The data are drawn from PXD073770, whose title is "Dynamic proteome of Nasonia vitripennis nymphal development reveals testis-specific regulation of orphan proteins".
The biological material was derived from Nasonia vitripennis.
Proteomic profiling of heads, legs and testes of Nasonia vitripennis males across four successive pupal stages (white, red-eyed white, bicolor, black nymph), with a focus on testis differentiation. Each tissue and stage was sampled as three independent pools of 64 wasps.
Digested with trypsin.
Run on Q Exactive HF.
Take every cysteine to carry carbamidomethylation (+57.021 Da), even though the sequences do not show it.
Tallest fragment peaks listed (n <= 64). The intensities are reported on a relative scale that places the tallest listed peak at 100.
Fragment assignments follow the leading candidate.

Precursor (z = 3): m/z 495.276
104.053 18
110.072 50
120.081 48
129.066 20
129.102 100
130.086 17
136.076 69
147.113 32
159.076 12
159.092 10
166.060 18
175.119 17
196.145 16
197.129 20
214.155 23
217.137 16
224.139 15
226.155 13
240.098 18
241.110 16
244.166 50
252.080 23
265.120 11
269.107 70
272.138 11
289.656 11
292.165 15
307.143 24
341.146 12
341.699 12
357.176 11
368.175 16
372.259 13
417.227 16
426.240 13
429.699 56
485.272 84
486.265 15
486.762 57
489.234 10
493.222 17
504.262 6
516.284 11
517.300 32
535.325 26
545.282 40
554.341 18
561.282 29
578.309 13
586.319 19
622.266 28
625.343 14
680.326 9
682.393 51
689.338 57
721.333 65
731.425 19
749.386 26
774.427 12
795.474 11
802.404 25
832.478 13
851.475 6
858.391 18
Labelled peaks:
  104.053 immonium M
  120.081 immonium F
  129.102 y1-H2O+
  130.086 y1-NH3+
  136.076 immonium Y
  147.113 y1+
  226.155 y2-H2O+
  244.166 y2+
  272.138 b5-H2O++
  341.699 y5++
  372.259 y3+
  417.227 b3+
  504.262 b4+
  535.325 y4+
  561.282 b5+
  625.343 b6-CH4SO+
  682.393 y5+
  689.338 b6+
  795.474 y6+
Best hit: RLM[+15.9949]SGQIFYKPK
Chance of being right: 0.99
Other candidates: nothing close
Modifications: oxidation on M3 | Intensity explained: 36% | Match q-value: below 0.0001